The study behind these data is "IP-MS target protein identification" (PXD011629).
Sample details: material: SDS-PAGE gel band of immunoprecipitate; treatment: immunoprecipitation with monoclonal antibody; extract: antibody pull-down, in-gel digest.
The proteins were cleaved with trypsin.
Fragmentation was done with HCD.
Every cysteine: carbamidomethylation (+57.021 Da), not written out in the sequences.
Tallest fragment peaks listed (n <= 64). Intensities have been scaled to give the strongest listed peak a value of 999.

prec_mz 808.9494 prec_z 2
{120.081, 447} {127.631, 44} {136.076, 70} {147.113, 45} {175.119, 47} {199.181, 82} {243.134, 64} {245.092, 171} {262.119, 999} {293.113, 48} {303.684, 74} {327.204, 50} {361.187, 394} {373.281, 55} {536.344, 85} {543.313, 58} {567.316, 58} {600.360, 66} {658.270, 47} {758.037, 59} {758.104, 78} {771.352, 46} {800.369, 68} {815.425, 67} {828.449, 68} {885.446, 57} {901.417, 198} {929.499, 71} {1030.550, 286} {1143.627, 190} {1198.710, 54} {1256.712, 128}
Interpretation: FNVLLTTYEYIIK (prob. 0.50); alternatively FNVLITTYEYIIK (prob. 0.50)
The I/L forms fit the peaks equally well.
Observed mass: 1615.884 Da
Identified fragments (best match):
m/z 147.11: y1+
m/z 373.28: y3+
m/z 536.34: y4+
m/z 828.45: y6+
m/z 929.50: y7+
m/z 1030.55: y8+
m/z 1143.63: y9+
m/z 1256.71: y10+
m/z 262.12: b2+
m/z 361.19: b3+
m/z 245.09: b2-NH3+
m/z 293.11: internal-YE
m/z 327.20: internal-NVL
m/z 120.08: immonium F
m/z 136.08: immonium Y